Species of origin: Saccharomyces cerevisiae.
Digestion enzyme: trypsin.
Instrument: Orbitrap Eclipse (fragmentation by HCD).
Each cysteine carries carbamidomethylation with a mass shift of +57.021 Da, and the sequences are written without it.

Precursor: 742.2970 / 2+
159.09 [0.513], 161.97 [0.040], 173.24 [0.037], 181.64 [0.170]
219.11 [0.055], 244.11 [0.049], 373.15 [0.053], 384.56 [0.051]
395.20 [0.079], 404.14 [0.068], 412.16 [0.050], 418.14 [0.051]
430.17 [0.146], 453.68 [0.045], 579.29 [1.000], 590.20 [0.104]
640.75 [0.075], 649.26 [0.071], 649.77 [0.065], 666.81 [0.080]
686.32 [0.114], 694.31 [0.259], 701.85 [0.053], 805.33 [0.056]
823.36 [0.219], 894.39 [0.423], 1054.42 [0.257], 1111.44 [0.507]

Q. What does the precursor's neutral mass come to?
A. Neutral mass = 2 × (m/z − 1.00728) = 1482.579 Da.

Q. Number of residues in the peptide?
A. 13 residues in total.

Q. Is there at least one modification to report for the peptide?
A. No, there is none to report.

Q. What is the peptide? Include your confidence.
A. ADWGCAEDPSGRY (0.99)

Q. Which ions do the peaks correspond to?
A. 159.09 Imm-W, 244.11 internal-WG, 373.15 b(3), 395.20 y(3), 404.14 internal-WGC, 412.16 b(4)-H2O, 418.14 internal-GCAE, 430.17 b(4), 579.29 y(5), 590.20 b(5), 640.75 y(11)-NH3^2+, 649.26 y(11)^2+, 694.31 y(6), 823.36 y(7), 894.39 y(8), 1054.42 y(9), 1111.44 y(10)